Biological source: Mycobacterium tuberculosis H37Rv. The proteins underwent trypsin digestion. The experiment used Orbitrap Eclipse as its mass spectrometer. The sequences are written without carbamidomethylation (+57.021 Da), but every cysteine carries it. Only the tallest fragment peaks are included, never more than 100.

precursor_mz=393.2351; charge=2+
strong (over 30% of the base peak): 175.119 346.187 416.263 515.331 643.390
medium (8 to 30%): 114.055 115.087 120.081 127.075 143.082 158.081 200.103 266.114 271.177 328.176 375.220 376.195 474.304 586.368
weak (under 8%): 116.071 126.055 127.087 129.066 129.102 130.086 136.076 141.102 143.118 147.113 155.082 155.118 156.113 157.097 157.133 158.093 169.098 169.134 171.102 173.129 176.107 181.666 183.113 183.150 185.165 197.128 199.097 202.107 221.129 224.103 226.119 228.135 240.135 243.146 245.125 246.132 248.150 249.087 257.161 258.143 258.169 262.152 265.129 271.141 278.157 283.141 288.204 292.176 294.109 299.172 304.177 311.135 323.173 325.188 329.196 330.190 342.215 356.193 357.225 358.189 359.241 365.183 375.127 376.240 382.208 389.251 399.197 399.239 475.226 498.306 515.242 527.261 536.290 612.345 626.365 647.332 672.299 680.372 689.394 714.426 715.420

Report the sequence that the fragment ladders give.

For precursor m/z 393.2351 and charge 2+: neutral mass 784.456 Da.

y series from the C-terminal end, starting value H2O + H+ (19.018):
y1 175.119: +156.101 = R
y2 288.204: +113.085 = L/I
y3 359.241: +71.037 = A
y4 416.263: +57.022 = G
y5 515.331: +99.068 = V
y6 586.368: +71.037 = A
y7 643.390: +57.022 = G
y8 714.426: +71.036 = A
Whole peptide (MH+) minus the last y ion: 71.04 = A

b-ion series, N-terminus onward, starting at 1.007 (a proton):
b2 143.082: +142.075 = a gap consistent with A + A
b3 200.103: +57.021 = G
b4 271.141: +71.038 = A

The matched peptide is AAGAVGAIR, calculated mass 784.456 Da. The mass differences alone cannot distinguish L from I.

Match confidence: very high
Ion assignments:
- a2+, 115.087
- internal-AG, 129.066
- internal-VG-CO, 129.102
- b2+, 143.082
- internal-VG, 157.097
- y1-NH3+, 158.093
- y1+, 175.119
- b3+, 200.103
- internal-GAV, 228.135
- a4+, 243.146
- y5++, 258.169
- b4+, 271.141
- y2-NH3+, 271.177
- y2+, 288.204
- internal-AGAV, 299.172
- y3-NH3+, 342.215
- y3+, 359.241
- y4-NH3+, 399.239
- y4+, 416.263
- y5-NH3+, 498.306
- y5+, 515.331
- y6+, 586.368
- y7-NH3+, 626.365
- y7+, 643.390
- y8+, 714.426